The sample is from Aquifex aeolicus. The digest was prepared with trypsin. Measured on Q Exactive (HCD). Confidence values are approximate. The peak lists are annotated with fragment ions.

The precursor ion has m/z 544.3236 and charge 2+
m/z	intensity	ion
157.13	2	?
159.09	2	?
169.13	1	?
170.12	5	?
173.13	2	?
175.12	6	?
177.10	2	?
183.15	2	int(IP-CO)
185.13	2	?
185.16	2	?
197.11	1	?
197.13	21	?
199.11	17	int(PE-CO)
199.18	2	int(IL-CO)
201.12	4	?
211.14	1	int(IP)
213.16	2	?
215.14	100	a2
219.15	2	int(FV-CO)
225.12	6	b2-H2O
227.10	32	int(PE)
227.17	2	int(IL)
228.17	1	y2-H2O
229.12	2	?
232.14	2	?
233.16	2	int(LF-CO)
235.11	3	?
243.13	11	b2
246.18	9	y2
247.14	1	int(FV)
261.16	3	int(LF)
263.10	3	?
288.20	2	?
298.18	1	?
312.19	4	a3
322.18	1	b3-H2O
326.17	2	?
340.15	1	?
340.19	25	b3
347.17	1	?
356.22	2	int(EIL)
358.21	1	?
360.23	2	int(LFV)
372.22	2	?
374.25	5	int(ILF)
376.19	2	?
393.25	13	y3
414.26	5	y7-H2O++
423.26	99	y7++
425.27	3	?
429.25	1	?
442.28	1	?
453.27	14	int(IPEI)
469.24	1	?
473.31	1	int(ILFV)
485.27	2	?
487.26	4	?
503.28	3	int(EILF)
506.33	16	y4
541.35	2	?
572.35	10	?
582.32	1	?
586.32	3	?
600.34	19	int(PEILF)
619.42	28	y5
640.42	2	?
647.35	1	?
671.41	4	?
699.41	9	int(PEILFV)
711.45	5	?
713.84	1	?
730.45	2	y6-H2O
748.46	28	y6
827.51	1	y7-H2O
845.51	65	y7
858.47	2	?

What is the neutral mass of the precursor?
It is 1086.633 Da, since (m/z − 1.00728) × 2 gives that value.

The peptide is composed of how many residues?
Residue count: 9.

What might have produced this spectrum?
EIPEILFVK (prob. 99%)

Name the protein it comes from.
D-3-phosphoglycerate dehydrogenase (serA, O67741), residues 521 to 529.